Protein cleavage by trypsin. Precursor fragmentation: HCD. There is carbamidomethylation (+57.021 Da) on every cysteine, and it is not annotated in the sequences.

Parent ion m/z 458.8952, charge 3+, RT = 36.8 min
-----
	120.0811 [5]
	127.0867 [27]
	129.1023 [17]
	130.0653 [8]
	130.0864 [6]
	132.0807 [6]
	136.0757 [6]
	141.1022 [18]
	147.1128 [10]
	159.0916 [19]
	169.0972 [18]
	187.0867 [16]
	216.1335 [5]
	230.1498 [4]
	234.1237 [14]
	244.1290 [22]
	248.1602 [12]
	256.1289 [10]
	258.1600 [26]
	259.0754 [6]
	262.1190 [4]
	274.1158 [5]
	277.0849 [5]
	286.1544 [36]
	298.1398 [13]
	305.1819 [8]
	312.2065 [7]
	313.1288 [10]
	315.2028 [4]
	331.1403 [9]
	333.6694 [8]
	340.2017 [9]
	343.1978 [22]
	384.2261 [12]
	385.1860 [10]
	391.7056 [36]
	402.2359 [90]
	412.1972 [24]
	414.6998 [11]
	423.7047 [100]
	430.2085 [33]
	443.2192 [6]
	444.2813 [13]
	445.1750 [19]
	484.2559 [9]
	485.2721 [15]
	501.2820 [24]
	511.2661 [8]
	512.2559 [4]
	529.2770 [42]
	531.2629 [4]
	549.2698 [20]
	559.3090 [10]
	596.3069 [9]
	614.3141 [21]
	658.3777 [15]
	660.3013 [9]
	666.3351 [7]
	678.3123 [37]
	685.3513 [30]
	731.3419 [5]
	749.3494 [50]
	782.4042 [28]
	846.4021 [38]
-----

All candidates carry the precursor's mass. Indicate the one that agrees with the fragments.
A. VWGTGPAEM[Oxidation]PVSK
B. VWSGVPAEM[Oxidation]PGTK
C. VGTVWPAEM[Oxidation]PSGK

Best fit: B
The matched b and y ions number 2 for A, 12 for B and 1 for C.

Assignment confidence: near certain, 99%
Assigned peaks: 129.1023 y1-H2O, 130.0864 y1-NH3, 141.1022 internal-PA-CO, 147.1128 y1, 159.0916 immonium W, 169.0972 internal-PA, 230.1498 y2-H2O, 244.1290 internal-SGV, 248.1602 y2, 256.1289 internal-PGT, 258.1600 a2, 259.0754 internal-EM[Oxidation]-H2O, 277.0849 internal-EM[Oxidation], 286.1544 b2, 298.1398 internal-PAE, 305.1819 y3, 313.1288 internal-WSG-H2O, 331.1403 internal-WSG, 384.2261 y4-H2O, 391.7056 y8-CH4SO++, 402.2359 y4, 412.1972 b4-H2O, 414.6998 y8-H2O++, 423.7047 y8++, 430.2085 b4, 445.1750 internal-PAEM[Oxidation], 485.2721 y5-CH4SO, 501.2820 a5, 511.2661 b5-H2O, 529.2770 b5, 531.2629 y5-H2O, 549.2698 y5, 614.3141 y6-CH4SO, 660.3013 y6-H2O, 678.3123 y6, 685.3513 y7-CH4SO, 731.3419 y7-H2O, 749.3494 y7, 782.4042 y8-CH4SO, 846.4021 y8